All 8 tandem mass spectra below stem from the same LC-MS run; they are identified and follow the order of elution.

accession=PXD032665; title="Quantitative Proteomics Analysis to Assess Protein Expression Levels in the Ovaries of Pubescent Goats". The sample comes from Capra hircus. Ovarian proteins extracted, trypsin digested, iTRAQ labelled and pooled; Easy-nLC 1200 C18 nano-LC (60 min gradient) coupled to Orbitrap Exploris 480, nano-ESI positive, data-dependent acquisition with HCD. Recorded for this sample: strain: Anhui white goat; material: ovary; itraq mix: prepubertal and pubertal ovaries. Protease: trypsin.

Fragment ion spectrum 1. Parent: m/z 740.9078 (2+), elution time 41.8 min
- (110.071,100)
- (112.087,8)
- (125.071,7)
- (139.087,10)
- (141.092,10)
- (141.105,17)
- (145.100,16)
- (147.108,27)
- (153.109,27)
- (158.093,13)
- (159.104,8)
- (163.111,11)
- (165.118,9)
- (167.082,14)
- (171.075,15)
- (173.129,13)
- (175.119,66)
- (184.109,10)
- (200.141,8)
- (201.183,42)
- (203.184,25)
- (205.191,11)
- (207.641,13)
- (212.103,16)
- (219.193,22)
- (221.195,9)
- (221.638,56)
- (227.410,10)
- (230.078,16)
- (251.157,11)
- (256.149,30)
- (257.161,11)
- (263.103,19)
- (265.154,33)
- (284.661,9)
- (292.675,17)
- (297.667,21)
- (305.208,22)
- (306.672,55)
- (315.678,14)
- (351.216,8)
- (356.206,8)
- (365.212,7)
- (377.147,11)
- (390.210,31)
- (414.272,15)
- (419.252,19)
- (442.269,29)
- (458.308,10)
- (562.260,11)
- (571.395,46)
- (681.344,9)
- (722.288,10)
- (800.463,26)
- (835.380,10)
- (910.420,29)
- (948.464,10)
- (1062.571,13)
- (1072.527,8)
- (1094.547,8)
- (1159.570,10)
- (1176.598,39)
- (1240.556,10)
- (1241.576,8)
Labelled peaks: y1 +R 175.119 | y4 +ALV 458.308 | y5 +I 571.395 | y7 +ND 800.463 | y9 +FD 1062.571 | b1 +(itraq8)-N 419.252 | b3 +FD 681.344 | b5 +ND 910.420 | b7 +IA 1094.547 | y1-NH3 158.093 | y2-NH3 257.161 | internal FDN 377.147 | immonium R-NH3 112.087
Sequence: (itraq8)-NFDNDIALVR
Estimated probability: 0.99
Modifications: an iTRAQ 8-plex tag on the N-terminus | Error: +1.5 ppm | Backbone bonds with an ion: 6 of 9 | Observed mass: 1479.801 Da

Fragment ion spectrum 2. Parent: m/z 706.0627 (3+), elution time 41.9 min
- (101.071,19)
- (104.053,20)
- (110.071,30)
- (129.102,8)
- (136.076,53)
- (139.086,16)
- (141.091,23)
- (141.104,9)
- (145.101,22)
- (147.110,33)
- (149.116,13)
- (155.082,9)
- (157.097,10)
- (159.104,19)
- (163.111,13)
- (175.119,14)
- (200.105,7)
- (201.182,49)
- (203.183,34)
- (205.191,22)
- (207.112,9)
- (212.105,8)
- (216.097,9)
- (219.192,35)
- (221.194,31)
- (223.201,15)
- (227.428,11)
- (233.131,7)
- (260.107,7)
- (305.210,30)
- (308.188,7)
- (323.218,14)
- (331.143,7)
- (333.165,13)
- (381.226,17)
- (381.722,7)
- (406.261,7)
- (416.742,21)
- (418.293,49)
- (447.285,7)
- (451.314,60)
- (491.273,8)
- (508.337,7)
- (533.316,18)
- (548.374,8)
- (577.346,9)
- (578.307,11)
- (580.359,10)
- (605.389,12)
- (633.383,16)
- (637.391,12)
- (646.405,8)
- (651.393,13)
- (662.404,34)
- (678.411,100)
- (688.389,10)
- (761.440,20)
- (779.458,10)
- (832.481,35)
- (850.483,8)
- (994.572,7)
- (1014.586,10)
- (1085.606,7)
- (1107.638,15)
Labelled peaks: y1 +K(itraq8) 451.314 | y2 +E 580.359 | y3 +A 651.393 | y4 +Q 779.458 | y5 +A 850.483 | b1 +(itraq8)-I 418.293 | b3 +SQ 633.383 | b4 +Q 761.440 | b5 +A 832.481 | y4-H2O++ 381.226 | y4-NH3++ 381.722 | y5-H2O++ 416.742 | b7-H2O 1014.586 | b8-H2O 1085.606 | a3 605.389 | immonium Q 101.071 | immonium Y 136.076 | intact tag 305.210
Sequence: (itraq8)-ISQQALSAYAQAEK(itraq8)
Estimated probability: 0.99
Modifications: an iTRAQ 8-plex tag on the N-terminus and an iTRAQ 8-plex tag on K14 | Error: -5.8 ppm | Backbone bonds with an ion: 9 of 13 | Observed mass: 2115.166 Da

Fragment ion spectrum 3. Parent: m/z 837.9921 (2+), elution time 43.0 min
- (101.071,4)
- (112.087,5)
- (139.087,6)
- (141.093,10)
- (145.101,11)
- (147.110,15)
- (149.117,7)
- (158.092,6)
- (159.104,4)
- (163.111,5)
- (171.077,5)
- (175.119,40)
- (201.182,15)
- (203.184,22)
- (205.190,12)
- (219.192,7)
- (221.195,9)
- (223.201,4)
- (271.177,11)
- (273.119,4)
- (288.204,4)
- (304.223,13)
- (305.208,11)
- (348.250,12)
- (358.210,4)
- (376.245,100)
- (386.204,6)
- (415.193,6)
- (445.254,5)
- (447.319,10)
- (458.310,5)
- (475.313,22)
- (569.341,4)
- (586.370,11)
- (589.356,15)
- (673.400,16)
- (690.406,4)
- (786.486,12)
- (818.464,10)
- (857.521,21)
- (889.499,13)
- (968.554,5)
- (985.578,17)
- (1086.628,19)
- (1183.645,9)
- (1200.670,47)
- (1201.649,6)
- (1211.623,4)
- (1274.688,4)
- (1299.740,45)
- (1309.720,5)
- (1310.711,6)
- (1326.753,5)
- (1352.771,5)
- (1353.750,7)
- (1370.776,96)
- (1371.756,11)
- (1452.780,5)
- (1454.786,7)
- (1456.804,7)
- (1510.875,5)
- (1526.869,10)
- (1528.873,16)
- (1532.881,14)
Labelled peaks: y1 +R 175.119 | y2 +L 288.204 | y4 +GI 458.310 | y6 +GA 586.370 | y7 +S 673.400 | y8 +L 786.486 | y9 +A 857.521 | y10 +Q 985.578 | y11 +T 1086.628 | y12 +N 1200.670 | y13 +V 1299.740 | b1 +(itraq8)-A 376.245 | b2 +V 475.313 | b3 +N 589.356 | b4 +T 690.406 | b5 +Q 818.464 | b6 +A 889.499 | b11 1274.688 | y1-NH3 158.092 | y2-NH3 271.177 | y6-NH3 569.341 | y10-NH3 968.554 | y12-NH3 1183.645 | b12-NH3 1370.776 | a1 348.250 | a2 447.319 | internal SGAG 273.119 | internal NTQA 415.193 | immonium Q 101.071 | immonium R-NH3 112.087
Sequence: (itraq8)-AVNTQALSGAGILR
Estimated probability: 0.99
Modifications: an iTRAQ 8-plex tag on the N-terminus | Error: -2.1 ppm | Backbone bonds with an ion: 12 of 13 | Observed mass: 1673.970 Da

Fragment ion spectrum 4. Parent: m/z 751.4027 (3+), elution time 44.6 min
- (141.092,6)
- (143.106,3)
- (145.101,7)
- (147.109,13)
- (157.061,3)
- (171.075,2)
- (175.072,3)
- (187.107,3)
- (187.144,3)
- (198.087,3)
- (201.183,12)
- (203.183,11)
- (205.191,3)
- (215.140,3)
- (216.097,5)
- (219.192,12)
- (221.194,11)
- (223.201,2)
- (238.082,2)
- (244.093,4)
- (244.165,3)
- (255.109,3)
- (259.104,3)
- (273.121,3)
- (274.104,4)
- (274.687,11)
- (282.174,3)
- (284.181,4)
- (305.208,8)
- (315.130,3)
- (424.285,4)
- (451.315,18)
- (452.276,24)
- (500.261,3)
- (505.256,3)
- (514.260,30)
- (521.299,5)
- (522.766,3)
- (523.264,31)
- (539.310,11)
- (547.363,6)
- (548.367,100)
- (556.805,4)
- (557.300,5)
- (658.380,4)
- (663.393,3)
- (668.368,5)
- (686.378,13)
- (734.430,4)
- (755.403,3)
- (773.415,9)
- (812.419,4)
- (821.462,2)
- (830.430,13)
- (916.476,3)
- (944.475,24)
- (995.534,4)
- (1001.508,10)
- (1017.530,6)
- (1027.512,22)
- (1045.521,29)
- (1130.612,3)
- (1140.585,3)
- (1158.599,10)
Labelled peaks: y1 +K(itraq8) 451.315 | y2 +P 548.367 | y2++ 274.687 | y3 +D 663.393 | y4 +A 734.430 | y5 +S 821.462 | y7 +SS 995.534 | b1 +(itraq8)-F 452.276 | b2 +S 539.310 | b3 +F 686.378 | b4 +S 773.415 | b5 +G 830.430 | b6 +N 944.475 | b7 +T 1045.521 | b8 +L 1158.599 | b2-H2O 521.299 | b3-H2O 668.368 | b4-H2O 755.403 | b5-H2O 812.419 | b7-H2O 1027.512 | b8-H2O 1140.585 | a1 424.285 | a3 658.380 | a6 916.476 | a7 1017.530 | a8 1130.612 | internal SS-H2O 157.061 | internal SS 175.072 | internal VS 187.107 | internal NT-H2O 198.087 | internal NT 216.097 | internal SGN 259.104 | intact tag 305.208
Sequence: (itraq8)-FSFSGNTLVSSSADPK(itraq8)
Estimated probability: 0.99
Modifications: an iTRAQ 8-plex tag on the N-terminus and an iTRAQ 8-plex tag on K16 | Error: -3.7 ppm | Backbone bonds with an ion: 14 of 15 | Observed mass: 2251.186 Da

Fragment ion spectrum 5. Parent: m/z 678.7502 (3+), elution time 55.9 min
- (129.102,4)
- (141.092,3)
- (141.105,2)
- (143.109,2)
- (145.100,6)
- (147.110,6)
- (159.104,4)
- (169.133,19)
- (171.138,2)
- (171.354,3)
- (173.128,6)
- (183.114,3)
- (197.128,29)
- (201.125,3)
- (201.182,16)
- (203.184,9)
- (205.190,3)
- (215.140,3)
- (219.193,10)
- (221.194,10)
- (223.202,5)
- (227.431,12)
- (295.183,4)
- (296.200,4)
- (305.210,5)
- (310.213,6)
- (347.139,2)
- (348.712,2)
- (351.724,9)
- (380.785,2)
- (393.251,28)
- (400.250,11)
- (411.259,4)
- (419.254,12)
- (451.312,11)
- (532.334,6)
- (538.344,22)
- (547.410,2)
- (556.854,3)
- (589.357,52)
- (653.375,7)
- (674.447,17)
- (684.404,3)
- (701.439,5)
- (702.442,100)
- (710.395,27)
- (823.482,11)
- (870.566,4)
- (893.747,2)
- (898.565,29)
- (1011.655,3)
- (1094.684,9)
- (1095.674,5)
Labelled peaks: y1 +K(itraq8) 451.312 | y2 +S 538.344 | y3 +D 653.375 | y4 +G 710.395 | y5 +L 823.482 | b1 +(itraq8)-N 419.254 | b2 +L 532.334 | b3 +G 589.357 | b4 +I 702.442 | b6 +PV 898.565 | b7 +I 1011.655 | b8-H2O 1094.684 | b8-NH3 1095.674 | a4 674.447 | a6 870.566 | internal PV-CO 169.133 | internal TV-CO 173.128 | internal TV-H2O 183.114 | internal PV 197.128 | internal TV 201.125 | internal IT 215.140 | internal IPV 310.213 | internal PVIT 411.259 | intact tag 305.210
Sequence: (itraq8)-NLGIPVITVLGDSK(itraq8)
Estimated probability: 0.99
Modifications: an iTRAQ 8-plex tag on the N-terminus and an iTRAQ 8-plex tag on K14 | Error: -2.9 ppm | Backbone bonds with an ion: 11 of 13 | Observed mass: 2033.229 Da

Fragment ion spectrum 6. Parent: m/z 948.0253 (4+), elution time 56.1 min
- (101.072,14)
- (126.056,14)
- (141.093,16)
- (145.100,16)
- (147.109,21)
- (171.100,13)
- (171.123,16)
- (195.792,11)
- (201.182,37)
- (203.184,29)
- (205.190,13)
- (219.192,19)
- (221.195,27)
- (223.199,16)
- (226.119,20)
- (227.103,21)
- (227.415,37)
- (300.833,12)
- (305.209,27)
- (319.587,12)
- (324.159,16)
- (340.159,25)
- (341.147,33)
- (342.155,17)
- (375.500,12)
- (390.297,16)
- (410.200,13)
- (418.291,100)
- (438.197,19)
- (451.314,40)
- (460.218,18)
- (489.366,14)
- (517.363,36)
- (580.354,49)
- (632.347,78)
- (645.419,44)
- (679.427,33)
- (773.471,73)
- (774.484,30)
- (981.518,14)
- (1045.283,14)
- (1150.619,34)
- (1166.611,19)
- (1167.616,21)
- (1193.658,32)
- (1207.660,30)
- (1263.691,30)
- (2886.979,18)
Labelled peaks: y1 +K(itraq8) 451.314 | y2 +E 580.354 | y3 +V 679.427 | y7 1166.611 | y8 +P 1263.691 | y8++ 632.347 | b1 +(itraq8)-L 418.291 | b2 +V 517.363 | b3 +Q 645.419 | b4 +Q 773.471 | b14++ 981.518 | b18++ 1150.619 | a1 390.297 | a2 489.366 | internal QP 226.119 | internal PE 227.103 | internal PQN 340.159 | internal PPEN 438.197 | intact tag 305.209 | y7 13C 1167.616
Sequence: (itraq8)-LVQQPQNMSTFINRPALGILPPENFVEK(itraq8)
Estimated probability: 0.90
Modifications: an iTRAQ 8-plex tag on the N-terminus and an iTRAQ 8-plex tag on K28 | Error: -4.9 ppm | Backbone bonds with an ion: 11 of 27 | Observed mass: 3788.072 Da

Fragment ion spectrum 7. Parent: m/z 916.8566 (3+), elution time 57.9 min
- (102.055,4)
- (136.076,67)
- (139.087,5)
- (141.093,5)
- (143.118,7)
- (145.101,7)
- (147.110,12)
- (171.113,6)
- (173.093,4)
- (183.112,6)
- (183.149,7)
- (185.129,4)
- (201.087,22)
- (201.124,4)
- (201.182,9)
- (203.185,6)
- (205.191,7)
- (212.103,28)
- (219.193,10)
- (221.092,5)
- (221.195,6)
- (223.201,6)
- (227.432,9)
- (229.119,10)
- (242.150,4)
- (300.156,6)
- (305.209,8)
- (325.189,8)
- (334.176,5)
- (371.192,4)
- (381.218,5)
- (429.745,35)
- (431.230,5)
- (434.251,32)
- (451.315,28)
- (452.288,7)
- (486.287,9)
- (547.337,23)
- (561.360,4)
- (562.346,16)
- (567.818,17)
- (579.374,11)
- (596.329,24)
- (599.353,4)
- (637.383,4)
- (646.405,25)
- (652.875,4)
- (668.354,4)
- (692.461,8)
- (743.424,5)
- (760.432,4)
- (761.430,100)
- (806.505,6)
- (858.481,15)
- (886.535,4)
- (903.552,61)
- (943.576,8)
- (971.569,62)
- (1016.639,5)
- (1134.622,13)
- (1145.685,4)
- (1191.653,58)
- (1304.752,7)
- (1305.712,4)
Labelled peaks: y1 +K(itraq8) 451.315 | y2 +Q 579.374 | y3 +I 692.461 | y4 +N 806.505 | y5 +P 903.552 | y5++ 452.288 | y6 +I 1016.639 | y7 +E 1145.685 | b1 +(itraq8)-E 434.251 | b2 +I 547.337 | b3 +V 646.405 | b4 +D 761.430 | b5 +P 858.481 | b6 +L 971.569 | b7 +Y 1134.622 | b8 +G 1191.653 | b9 +I 1304.752 | y2-H2O 561.360 | y2-NH3 562.346 | y5-NH3 886.535 | b4-H2O 743.424 | a6 943.576 | internal GI-CO 143.118 | internal GI 171.113 | internal AE-CO 173.093 | internal IA 185.129 | internal AE 201.087 | internal EV-CO 201.124 | internal PN 212.103 | internal YG 221.092 | internal EV 229.119 | internal IQ 242.150 | internal AEV 300.156 | internal LYG 334.176 | internal GIAE 371.192 | internal PLYG 431.230 | immonium E 102.055 | immonium Y 136.076 | intact tag 305.209
Sequence: (itraq8)-EIVDPLYGIAEVEIPNIQK(itraq8)
Estimated probability: 0.99
Modifications: an iTRAQ 8-plex tag on the N-terminus and an iTRAQ 8-plex tag on K19 | Error: -3.3 ppm | Backbone bonds with an ion: 16 of 18 | Observed mass: 2747.548 Da

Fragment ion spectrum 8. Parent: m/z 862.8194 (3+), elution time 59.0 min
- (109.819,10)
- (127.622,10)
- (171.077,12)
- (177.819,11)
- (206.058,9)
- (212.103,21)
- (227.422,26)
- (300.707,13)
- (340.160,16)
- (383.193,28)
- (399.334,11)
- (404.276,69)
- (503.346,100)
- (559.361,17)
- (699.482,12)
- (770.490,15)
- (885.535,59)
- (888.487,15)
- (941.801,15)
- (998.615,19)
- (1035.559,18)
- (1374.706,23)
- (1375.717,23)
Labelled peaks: y5 559.361 | y8 +EAE 888.487 | y9 +F 1035.559 | y12 +PNQ 1374.706 | b1 +(itraq8)-V 404.276 | b2 +V 503.346 | b4 +PV 699.482 | b6 +AD 885.535 | b7 +I 998.615 | internal PN 212.103 | internal PNQ 340.160 | internal PVAD 383.193 | y12 13C 1375.717
Sequence: (itraq8)-VVPVADIITPNQFEAELLTGR
Estimated probability: 0.90
Modifications: an iTRAQ 8-plex tag on the N-terminus | Error: -0.3 ppm | Backbone bonds with an ion: 9 of 20 | Observed mass: 2585.436 Da